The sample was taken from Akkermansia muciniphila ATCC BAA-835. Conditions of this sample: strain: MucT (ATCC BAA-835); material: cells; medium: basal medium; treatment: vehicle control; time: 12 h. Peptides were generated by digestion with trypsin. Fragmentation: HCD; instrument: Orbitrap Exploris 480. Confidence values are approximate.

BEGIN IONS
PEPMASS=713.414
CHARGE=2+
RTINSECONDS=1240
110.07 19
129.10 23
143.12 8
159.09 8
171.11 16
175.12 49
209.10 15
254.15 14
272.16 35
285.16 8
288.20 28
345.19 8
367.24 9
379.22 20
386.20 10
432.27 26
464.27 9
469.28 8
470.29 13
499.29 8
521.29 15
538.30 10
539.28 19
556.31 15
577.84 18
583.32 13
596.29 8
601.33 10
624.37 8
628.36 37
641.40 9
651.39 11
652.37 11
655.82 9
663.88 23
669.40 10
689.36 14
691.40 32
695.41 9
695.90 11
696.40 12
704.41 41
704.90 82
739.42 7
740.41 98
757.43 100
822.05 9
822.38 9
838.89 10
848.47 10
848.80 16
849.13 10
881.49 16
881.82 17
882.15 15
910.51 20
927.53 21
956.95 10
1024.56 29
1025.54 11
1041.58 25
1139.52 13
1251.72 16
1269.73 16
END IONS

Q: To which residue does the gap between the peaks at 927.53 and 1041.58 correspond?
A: The spacing comes out at 114.05. That corresponds to asparagine (N), residue mass 114.04.

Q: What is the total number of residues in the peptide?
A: Residues: 13.

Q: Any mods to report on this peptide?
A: Modifications to report: none.

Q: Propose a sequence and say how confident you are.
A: VATLNGIPVETRR, firm

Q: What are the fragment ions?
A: y1 +R 175.12 | y3 +TR 432.27 | y6 +PVE 757.43 | y6++ 379.22 | y8 +GI 927.53 | y8++ 464.27 | y9 +N 1041.58 | y9++ 521.29 | y10++ +L 577.84 | y11++ +T 628.36 | y12++ +A 663.88 | b2 +VA 171.11 | b3 +T 272.16 | b5 +LN 499.29 | b6 +G 556.31 | b7 +I 669.40 | b12 1251.72 | y6-H2O 739.42 | y6-NH3 740.41 | y8-NH3 910.51 | y9-NH3 1024.56 | b3-H2O 254.15 | b4-H2O 367.24 | b6-H2O 538.30 | b6-NH3 539.28 | b7-H2O 651.39 | b7-NH3 652.37 | a2 143.12 | a7 641.40 | parent-H2O++ 704.41 | parent-NH3++ 704.90 | int LNG 285.16 | int TLNG 386.20 | int PVETR 583.32